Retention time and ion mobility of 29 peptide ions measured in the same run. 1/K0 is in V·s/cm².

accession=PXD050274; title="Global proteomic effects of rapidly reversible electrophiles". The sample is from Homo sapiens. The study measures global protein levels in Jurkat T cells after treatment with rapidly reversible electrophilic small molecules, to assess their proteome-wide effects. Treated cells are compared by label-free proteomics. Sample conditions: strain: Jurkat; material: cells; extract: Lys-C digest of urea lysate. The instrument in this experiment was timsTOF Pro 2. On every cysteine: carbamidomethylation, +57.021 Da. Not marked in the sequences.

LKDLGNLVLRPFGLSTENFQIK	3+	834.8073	42.7	0.978
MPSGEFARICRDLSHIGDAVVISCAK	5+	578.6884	39.3	0.876
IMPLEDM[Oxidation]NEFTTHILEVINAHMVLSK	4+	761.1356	50.7	0.952
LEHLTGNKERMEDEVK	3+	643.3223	18.6	0.882
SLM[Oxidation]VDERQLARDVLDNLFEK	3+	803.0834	46.2	0.950
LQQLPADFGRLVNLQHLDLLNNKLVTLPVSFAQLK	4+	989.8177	50.2	1.131
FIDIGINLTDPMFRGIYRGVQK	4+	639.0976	43.8	0.887
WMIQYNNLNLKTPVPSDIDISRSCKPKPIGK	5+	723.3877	35.4	0.984
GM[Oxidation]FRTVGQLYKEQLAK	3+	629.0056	26.7	0.890
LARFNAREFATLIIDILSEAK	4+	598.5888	56.7	0.858
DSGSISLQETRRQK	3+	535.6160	17.5	0.773
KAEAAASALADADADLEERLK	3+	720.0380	33.8	0.993
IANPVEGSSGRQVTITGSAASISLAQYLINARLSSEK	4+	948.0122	43.0	1.127
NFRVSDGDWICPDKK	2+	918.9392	28.4	1.075
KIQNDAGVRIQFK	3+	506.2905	23.8	0.807
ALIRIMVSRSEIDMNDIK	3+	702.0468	34.6	0.917
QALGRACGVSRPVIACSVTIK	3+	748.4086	26.8	0.959
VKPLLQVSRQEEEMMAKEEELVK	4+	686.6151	34.6	0.948
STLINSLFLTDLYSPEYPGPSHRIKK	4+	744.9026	40.3	0.941
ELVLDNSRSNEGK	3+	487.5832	19.8	0.776
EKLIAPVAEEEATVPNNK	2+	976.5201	27.3	1.133
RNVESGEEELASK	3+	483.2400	17.6	0.776
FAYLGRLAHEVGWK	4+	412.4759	34.7	0.773
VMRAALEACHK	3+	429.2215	16.4	0.718
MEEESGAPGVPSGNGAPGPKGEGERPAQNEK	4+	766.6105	19.9	0.929
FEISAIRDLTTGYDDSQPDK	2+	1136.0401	37.8	1.226
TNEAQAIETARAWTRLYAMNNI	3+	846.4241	43.0	0.943
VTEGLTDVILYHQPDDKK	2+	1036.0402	31.3	1.231
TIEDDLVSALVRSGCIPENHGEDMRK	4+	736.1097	40.0	0.926